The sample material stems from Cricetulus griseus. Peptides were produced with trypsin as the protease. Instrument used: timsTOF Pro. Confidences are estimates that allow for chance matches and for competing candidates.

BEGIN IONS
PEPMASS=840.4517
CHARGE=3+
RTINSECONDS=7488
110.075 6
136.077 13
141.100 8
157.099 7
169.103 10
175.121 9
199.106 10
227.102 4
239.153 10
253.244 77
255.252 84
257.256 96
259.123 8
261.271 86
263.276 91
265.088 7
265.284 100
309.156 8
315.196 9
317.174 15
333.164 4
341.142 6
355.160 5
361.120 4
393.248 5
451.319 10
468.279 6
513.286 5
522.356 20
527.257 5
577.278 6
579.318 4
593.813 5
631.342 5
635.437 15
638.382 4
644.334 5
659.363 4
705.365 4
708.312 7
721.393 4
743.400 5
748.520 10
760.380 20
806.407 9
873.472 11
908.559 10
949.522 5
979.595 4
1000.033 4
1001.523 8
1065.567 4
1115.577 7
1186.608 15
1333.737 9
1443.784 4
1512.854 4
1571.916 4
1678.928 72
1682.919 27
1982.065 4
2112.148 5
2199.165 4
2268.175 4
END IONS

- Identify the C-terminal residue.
  The residue is lysine (K).

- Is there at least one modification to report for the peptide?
  Yes. Present: a TMTpro tag on the N-terminus, carbamidomethylation on C12 and a TMTpro tag on K16.

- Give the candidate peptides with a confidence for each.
  [TMTpro]-YYEIQNAPEQAC[Carbamidomethyl]LLAK[TMTpro]
Chance of being right: 0.99

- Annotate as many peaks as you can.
  * 451.319 = y1+ +K[TMTpro]
* 522.356 = y2+ +A
* 635.437 = y3+ +L
* 748.520 = y4+ +L
* 908.559 = y5+ +C[Carbamidomethyl]
* 979.595 = y6+ +A
* 1333.737 = y9+ +PEQ
* 468.279 = b1+ +[TMTpro]-Y
* 631.342 = b2+ +Y
* 760.380 = b3+ +E
* 873.472 = b4+ +I
* 1001.523 = b5+ +Q
* 1115.577 = b6+ +N
* 1186.608 = b7+ +A
* 136.077 = Y immonium

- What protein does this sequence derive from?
  14-3-3 protein eta isoform X2 (Ywhah, A0A3L7INR8), residues 183 to 198 (other genes whose proteins hold it: 1).

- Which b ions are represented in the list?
  b1, b2, b3, b4, b5, b6 and b7.

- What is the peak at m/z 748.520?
  What appears at m/z 748.520 is y4+, namely the last 4 residues (LLAK), charge 1+.